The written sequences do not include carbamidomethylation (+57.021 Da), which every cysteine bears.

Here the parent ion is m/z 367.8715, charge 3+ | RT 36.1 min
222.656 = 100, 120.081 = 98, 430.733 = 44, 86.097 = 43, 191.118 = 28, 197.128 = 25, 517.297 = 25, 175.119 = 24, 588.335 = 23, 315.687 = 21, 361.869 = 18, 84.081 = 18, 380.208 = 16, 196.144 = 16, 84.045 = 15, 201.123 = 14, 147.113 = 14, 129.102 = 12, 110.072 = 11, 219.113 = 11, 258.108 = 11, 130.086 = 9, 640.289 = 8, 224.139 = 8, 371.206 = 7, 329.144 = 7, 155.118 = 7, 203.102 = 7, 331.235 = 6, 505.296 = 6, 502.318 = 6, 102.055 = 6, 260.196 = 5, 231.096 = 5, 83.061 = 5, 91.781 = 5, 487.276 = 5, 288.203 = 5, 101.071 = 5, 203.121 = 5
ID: QLTEADLRR
Match confidence: firm
Alternatives: nothing close
Calculated monoisotopic mass: 1100.5938 Da | Error: -1.0 ppm | Share of listed intensity explained: 47% | Protein match: MAGUK p55 subfamily member 2 (Mpp2, Q9WV34) | Position in protein: 492-500 | Measured neutral mass: 1100.593 Da | Order taken from the database: A5-D6, L7-R8
What each peak is: 222.656 -> y3^2+; 430.733 -> y7^2+; 86.097 -> immonium L/I; 175.119 -> y1; 315.687 -> y5^2+; 361.869 -> prec-H2O^3+; 380.208 -> y6^2+; 84.045 -> immonium E-H2O; 640.289 -> b6-H2O; 224.139 -> b2-H2O; 371.206 -> y6-H2O^2+; 203.102 -> int TE-CO; 102.055 -> immonium E; 231.096 -> int TE; 487.276 -> y8^2+; 101.071 -> a1

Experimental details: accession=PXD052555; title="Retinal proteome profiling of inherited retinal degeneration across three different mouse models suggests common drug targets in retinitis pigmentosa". Organism of origin: Mus musculus. Sample details: material: retina; genotype: wild type; health: healthy; time: postnatal day 38; setting: dark rearing to postnatal day 28, then cyclic light rearing for 9 days; sex: female. The peptides come from proteins digested with trypsin. The instrument in this experiment was Q Exactive; ions were fragmented by HCD.